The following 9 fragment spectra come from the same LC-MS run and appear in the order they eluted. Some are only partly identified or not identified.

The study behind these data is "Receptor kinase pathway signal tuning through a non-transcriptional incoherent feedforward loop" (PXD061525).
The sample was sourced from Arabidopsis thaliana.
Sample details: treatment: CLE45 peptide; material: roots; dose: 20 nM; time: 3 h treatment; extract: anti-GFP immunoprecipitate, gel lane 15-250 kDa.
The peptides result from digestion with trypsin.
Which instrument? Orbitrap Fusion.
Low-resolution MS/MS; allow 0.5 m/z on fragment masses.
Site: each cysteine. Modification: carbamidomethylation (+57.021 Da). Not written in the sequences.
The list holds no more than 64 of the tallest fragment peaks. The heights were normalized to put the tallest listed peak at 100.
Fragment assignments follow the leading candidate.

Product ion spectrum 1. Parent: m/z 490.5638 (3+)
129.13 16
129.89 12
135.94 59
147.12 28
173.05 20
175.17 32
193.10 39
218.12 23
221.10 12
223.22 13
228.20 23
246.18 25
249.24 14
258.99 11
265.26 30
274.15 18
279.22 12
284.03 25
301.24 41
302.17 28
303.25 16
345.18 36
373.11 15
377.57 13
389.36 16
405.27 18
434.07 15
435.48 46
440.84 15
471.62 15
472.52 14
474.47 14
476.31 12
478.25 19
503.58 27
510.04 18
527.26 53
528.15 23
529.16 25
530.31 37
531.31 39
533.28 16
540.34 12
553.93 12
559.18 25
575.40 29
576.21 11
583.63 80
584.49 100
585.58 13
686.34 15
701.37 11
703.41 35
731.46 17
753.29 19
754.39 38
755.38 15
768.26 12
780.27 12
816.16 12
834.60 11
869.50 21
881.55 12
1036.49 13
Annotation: 135.94 -> Imm-Y | 175.17 -> y1 | 193.10 -> a2 | 221.10 -> b2 | 301.24 -> b5^2 | 377.57 -> y6^2 | 435.48 -> y7^2 | 530.31 -> y4 | 754.39 -> y6 | 755.38 -> y6 iso1 | 869.50 -> y7
Rank 1: GYDQHDSHELLR 0.60

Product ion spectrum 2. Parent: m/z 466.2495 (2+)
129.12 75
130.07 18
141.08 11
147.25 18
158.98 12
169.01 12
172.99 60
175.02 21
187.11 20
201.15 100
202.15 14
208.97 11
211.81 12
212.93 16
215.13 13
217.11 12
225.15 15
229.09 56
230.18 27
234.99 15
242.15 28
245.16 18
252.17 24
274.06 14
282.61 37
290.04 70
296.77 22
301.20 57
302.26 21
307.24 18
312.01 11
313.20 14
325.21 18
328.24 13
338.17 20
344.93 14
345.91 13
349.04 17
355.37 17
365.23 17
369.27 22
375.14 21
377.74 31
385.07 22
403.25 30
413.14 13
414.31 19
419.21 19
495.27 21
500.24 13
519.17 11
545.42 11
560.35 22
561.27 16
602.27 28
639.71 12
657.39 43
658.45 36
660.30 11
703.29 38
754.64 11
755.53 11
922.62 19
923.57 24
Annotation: nothing assigned
Rank 1: not identified

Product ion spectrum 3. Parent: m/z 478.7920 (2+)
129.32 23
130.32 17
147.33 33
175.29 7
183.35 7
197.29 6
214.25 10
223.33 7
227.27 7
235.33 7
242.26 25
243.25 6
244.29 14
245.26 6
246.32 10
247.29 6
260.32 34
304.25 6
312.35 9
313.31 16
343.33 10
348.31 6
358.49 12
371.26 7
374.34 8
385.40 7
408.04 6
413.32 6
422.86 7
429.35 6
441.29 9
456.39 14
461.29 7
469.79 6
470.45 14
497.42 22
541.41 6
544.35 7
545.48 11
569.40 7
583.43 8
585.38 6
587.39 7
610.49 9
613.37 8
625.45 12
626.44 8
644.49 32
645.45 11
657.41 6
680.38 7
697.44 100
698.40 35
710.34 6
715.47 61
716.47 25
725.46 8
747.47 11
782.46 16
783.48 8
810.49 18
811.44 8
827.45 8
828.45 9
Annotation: 129.32 -> y1-H2O | 147.33 -> y1 | 197.29 -> b2-H2O | 242.26 -> y2-H2O | 244.29 -> y4^2 | 260.32 -> y2 | 312.35 -> b3 | 374.34 -> y3 | 413.32 -> b4 | 544.35 -> y5 | 583.43 -> b6 | 680.38 -> b7-NH3 | 697.44 -> b7 | 698.40 -> b7 iso1 | 725.46 -> y7-NH3 | 810.49 -> b8 | 811.44 -> b8 iso1
Rank 1: TLPTGINLK 0.85
Formula: C43H77N11O13
Theoretical neutral mass: 955.5702 Da
Matched intensity: 41%

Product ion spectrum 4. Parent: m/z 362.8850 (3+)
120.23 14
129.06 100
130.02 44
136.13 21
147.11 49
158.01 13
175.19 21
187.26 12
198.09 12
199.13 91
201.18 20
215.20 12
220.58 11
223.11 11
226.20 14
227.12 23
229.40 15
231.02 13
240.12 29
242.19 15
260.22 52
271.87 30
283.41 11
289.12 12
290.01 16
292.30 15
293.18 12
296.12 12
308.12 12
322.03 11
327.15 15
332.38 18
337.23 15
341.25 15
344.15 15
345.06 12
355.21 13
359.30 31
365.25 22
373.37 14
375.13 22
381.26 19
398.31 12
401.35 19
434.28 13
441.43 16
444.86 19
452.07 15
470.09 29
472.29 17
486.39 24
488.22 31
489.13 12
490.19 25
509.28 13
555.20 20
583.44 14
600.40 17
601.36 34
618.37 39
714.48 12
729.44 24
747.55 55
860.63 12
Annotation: nothing assigned
Rank 1: unassigned

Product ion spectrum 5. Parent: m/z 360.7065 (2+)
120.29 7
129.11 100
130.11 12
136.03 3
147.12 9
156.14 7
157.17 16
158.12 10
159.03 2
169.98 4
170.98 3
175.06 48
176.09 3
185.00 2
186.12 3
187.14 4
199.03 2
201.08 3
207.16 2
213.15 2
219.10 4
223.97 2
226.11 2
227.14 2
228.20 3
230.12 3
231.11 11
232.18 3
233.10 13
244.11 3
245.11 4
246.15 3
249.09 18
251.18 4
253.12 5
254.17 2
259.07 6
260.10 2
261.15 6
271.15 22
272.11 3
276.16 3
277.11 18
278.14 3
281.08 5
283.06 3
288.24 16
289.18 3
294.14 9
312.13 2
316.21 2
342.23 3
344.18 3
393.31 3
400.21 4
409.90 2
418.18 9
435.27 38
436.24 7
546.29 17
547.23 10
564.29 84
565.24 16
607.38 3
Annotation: nothing assigned
Rank 1: no reliable match

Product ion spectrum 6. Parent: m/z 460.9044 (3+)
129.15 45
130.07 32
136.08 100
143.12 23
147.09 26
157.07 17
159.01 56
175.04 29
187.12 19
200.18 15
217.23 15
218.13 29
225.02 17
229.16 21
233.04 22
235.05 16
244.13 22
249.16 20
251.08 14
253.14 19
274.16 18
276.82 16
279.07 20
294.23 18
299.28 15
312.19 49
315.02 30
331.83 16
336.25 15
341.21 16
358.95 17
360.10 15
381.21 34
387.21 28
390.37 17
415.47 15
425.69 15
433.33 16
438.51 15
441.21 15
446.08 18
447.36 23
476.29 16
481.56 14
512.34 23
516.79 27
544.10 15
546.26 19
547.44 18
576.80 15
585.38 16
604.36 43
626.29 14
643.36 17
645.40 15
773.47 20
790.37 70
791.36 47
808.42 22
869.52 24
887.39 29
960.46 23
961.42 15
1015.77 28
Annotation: 129.15 -> y1-H2O | 136.08 -> Imm-Y | 147.09 -> y1 | 200.18 -> y2-H2O | 218.13 -> y2 | 229.16 -> b2 | 312.19 -> b5-H2O^2 | 381.21 -> y3 | 476.29 -> b4-H2O | 512.34 -> y4 | 576.80 -> y9^2 | 869.52 -> b7 | 887.39 -> y7
Rank 1: IDHKFDLMYAK 0.75

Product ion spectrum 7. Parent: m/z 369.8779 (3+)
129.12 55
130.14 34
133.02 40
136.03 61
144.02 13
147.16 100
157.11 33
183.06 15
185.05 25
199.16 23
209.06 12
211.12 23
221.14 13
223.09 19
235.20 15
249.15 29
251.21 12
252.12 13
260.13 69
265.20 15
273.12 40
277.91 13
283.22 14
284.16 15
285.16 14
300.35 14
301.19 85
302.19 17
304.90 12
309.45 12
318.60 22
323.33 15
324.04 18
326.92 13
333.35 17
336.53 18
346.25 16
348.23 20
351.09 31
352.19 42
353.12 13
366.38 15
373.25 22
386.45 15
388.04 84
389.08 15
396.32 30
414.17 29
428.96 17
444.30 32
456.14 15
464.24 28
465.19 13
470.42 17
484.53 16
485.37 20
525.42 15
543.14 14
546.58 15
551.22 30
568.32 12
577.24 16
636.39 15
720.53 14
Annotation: 129.12 -> y1-H2O | 136.03 -> Imm-Y | 147.16 -> y1 | 260.13 -> y2 | 373.25 -> y3 | 388.04 -> b3 | 389.08 -> b3 iso1 | 444.30 -> y4 | 551.22 -> b4 | 720.53 -> y6
Rank 1: SYHYIALLK 0.70

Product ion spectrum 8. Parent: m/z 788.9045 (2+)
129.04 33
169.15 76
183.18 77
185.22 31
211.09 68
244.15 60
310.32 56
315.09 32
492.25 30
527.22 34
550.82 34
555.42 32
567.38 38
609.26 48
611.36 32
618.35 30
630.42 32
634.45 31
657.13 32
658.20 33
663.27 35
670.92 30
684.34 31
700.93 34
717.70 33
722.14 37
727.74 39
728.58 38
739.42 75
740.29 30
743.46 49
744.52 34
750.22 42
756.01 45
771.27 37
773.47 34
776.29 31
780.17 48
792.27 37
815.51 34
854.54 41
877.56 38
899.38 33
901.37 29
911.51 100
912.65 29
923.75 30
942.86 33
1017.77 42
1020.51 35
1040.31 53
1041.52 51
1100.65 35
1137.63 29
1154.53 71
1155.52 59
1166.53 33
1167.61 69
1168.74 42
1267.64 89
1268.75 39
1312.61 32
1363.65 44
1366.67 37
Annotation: nothing assigned
Rank 1: unidentified

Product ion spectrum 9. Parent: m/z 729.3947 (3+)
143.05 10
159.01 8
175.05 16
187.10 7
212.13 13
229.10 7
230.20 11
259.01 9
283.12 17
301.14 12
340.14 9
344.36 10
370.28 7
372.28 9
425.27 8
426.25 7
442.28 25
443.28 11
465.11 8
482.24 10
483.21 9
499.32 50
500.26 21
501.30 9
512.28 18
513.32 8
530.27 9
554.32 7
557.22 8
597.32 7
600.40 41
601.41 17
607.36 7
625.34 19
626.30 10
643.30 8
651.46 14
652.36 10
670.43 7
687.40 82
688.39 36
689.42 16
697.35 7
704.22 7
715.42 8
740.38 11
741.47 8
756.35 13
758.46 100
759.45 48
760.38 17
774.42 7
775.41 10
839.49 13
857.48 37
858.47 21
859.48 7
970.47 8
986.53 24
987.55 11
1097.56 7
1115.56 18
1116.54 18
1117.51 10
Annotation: nothing assigned
Rank 1: no reliable match